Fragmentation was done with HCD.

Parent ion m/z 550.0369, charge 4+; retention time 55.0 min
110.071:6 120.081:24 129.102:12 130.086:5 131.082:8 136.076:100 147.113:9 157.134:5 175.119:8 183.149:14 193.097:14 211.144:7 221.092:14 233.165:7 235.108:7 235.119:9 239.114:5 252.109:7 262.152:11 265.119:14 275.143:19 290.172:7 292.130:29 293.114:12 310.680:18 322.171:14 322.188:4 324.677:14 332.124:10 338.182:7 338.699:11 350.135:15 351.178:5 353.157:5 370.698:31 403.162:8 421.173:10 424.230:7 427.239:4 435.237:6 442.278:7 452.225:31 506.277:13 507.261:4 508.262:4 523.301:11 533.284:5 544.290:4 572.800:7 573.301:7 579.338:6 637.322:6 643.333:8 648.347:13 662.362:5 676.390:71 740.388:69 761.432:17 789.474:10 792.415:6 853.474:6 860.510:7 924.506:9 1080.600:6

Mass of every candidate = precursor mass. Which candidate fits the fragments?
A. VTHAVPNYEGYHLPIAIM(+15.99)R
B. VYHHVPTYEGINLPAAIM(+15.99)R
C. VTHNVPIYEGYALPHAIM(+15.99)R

C, namely VTHNVPIYEGYALPHAIM(+15.99)R. Compare the matched b and y ions: 4 for A, 3 for B and 16 for C.

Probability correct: 0.99
Matched peaks: 110.071 Imm-H, 136.076 Imm-Y, 175.119 y1, 183.149 internal-PI-CO, 193.097 internal-GY-CO, 211.144 internal-PI, 221.092 internal-GY, 235.108 internal-YA, 235.119 internal-PH, 239.114 internal-TH, 252.109 internal-HN, 265.119 internal-YE-CO, 290.172 y5-CH4SO 2+, 292.130 internal-GYA, 293.114 internal-YE, 322.171 y5 2+, 322.188 internal-HAI, 324.677 b6 2+, 332.124 internal-YEG-H2O, 338.182 b3, 338.699 y6-CH4SO 2+, 350.135 internal-YEG, 351.178 internal-HNV, 353.157 internal-THN, 370.698 y6 2+, 421.173 internal-EGYA, 424.230 a4, 427.239 y7 2+, 435.237 y3, 442.278 y4-CH4SO, 452.225 b4, 506.277 y4, 533.284 b5-H2O, 544.290 y9 2+, 572.800 y10 2+, 573.301 y10 2+ 13C, 579.338 y5-CH4SO, 643.333 y5, 648.347 b6, 676.390 y6-CH4SO, 740.388 y6, 761.432 b7, 789.474 y7-CH4SO, 853.474 y7, 860.510 y8-CH4SO, 1080.600 y10-CH4SO